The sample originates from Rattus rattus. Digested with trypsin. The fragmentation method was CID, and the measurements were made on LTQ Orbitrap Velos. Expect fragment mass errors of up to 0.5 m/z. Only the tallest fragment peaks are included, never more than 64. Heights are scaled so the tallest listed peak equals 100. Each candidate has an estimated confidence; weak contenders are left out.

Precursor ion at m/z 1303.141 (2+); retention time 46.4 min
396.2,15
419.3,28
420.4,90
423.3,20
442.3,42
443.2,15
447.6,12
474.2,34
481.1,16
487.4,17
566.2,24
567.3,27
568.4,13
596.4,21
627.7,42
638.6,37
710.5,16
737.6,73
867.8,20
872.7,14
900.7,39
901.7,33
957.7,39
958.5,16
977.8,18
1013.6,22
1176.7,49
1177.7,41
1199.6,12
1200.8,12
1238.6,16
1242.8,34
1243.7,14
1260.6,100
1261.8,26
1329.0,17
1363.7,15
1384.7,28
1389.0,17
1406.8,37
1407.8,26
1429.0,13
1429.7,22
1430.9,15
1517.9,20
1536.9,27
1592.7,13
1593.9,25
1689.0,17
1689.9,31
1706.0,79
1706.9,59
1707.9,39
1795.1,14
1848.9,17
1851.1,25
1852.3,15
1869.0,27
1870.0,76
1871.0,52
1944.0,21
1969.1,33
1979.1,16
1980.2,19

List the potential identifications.
- (itraq8)-DFAVYGLETEYQEEGQPLGR (prob. 0.99)

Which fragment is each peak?
y4 = 442.3, y6 = 627.7, y9 = 1013.6, y10 = 1176.7, y12 = 1406.8, y15 = 1706.0, y16 = 1869.0, b1 = 420.4, b2 = 567.3, b3 = 638.6, b4 = 737.6, b5 = 900.7, b6 = 957.7, b8 = 1199.6, b10 = 1429.7, b11 = 1592.7, b14 = 1979.1, y13-H2O = 1517.9, y15-NH3 = 1689.0, a5 = 872.7, y4 isotope = 443.2, b2 isotope = 568.4, b6 isotope = 958.5, y10 isotope = 1177.7, y12 isotope = 1407.8, b10 isotope = 1430.9, y15 isotope = 1706.9, b14 isotope = 1980.2

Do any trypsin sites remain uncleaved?
Zero missed sites.